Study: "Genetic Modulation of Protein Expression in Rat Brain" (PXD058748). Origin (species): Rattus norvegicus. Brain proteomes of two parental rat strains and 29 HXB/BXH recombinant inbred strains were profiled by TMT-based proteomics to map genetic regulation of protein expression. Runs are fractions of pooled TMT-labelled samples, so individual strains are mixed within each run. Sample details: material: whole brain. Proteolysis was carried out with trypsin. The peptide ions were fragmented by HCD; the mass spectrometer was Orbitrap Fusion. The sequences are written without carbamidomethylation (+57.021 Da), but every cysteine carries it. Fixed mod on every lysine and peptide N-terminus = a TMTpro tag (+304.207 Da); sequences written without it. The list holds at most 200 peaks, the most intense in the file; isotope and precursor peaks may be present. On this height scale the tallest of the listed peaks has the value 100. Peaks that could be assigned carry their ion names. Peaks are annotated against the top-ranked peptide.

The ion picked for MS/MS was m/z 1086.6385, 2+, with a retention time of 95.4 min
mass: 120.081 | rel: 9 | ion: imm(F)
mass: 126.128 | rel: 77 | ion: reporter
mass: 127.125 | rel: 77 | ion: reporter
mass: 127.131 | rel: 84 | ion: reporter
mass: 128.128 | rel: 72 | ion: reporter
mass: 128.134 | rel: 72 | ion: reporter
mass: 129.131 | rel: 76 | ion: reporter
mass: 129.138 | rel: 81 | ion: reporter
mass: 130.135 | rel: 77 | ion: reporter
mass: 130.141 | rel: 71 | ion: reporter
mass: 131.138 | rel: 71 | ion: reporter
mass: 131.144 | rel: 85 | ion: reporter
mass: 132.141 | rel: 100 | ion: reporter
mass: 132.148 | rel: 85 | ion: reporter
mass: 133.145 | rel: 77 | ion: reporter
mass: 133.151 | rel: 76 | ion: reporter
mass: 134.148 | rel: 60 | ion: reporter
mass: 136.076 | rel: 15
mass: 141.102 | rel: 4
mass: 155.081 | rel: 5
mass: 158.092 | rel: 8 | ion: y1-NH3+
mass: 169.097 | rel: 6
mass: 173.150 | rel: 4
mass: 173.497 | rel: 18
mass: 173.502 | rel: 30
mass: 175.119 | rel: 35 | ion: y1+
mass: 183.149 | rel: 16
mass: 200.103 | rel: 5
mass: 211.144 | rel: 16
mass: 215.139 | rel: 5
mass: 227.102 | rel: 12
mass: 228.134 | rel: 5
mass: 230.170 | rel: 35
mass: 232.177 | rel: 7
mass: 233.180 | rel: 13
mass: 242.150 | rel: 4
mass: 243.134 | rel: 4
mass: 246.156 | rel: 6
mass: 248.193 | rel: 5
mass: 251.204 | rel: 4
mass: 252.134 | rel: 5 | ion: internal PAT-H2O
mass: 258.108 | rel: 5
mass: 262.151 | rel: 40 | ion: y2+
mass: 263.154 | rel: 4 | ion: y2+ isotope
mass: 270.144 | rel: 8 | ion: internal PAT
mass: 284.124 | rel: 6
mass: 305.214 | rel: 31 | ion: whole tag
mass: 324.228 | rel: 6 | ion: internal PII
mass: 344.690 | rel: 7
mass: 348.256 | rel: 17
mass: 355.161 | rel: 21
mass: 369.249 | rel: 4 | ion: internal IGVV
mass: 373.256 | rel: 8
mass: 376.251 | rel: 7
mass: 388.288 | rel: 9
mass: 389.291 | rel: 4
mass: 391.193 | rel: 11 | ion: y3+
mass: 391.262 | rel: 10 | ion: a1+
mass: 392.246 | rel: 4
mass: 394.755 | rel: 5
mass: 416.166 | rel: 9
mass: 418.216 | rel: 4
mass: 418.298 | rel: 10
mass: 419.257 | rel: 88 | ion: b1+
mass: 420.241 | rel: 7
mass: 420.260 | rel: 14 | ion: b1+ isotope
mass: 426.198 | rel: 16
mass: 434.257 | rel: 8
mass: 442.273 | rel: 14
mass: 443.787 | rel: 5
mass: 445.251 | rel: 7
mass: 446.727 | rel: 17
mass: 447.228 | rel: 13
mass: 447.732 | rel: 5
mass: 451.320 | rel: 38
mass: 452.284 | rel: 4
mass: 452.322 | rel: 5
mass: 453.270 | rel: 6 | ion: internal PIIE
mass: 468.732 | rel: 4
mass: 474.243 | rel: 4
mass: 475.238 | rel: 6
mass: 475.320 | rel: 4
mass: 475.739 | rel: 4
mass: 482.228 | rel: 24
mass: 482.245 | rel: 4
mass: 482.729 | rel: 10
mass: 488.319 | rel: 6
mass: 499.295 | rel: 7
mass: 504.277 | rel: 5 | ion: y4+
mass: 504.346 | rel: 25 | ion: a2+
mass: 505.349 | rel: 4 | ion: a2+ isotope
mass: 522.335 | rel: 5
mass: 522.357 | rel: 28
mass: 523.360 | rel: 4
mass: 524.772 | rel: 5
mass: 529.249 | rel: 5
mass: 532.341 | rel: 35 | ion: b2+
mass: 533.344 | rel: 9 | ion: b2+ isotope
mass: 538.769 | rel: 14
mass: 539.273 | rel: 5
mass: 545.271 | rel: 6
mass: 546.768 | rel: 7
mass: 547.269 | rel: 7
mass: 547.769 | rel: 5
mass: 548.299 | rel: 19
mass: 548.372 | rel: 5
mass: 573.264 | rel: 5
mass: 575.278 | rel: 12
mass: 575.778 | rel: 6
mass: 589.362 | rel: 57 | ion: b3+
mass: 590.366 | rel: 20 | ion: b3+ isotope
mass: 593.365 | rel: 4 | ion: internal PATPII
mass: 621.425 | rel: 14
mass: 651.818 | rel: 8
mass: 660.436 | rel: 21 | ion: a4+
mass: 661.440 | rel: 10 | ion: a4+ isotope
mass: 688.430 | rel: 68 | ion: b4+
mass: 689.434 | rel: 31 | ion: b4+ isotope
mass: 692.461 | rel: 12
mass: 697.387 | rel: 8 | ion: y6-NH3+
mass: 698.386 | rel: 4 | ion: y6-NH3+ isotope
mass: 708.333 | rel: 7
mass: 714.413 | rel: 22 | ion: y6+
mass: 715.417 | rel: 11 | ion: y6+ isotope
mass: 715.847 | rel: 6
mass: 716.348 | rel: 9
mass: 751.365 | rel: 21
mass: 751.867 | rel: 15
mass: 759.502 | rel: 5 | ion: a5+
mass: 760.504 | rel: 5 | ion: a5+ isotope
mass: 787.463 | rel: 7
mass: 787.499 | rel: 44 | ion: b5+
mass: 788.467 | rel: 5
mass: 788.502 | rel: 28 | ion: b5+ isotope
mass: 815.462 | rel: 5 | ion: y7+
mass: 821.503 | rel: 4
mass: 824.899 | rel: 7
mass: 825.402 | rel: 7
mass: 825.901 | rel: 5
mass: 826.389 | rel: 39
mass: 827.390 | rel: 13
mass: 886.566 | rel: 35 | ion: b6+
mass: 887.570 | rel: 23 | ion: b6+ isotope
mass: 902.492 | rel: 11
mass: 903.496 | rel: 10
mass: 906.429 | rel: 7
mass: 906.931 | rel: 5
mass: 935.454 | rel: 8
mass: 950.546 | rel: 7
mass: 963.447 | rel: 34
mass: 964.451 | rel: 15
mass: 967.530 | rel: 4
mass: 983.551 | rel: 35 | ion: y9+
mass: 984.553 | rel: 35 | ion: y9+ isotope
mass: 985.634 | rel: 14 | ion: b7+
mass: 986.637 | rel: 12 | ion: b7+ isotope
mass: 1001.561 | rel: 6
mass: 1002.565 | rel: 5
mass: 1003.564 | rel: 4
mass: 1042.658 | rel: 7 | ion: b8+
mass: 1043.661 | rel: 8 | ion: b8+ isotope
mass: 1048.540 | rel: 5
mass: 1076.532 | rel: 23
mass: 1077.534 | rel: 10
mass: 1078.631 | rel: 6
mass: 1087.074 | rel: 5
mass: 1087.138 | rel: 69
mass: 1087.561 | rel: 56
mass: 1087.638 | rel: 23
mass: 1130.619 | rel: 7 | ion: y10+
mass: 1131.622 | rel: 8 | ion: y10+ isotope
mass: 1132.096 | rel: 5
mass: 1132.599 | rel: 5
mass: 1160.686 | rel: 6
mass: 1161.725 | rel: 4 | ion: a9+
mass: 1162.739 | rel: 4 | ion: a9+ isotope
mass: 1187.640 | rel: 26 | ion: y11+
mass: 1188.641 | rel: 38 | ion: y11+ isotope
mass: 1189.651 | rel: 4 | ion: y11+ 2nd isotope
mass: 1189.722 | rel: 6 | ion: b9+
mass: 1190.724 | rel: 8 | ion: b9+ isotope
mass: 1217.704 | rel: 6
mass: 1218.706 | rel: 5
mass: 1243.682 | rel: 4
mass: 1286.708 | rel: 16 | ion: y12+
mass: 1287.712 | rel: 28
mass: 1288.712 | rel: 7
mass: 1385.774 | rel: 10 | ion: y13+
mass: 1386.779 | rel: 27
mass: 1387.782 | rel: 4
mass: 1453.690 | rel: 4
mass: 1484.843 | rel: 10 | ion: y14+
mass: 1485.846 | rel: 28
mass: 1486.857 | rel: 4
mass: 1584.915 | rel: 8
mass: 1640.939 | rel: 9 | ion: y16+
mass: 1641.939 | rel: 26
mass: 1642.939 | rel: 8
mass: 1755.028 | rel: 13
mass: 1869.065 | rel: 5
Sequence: NIGVVVVGFPATPIIESR - 99%
Calculated monoisotopic mass: 2171.2639 Da
Intensity explained: 62%
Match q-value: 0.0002
Protein: Serine palmitoyltransferase 2 (Sptlc2, Q3B7D2)
Protein's organism: Rattus norvegicus
Order taken from the database: P10-A11, P13-I14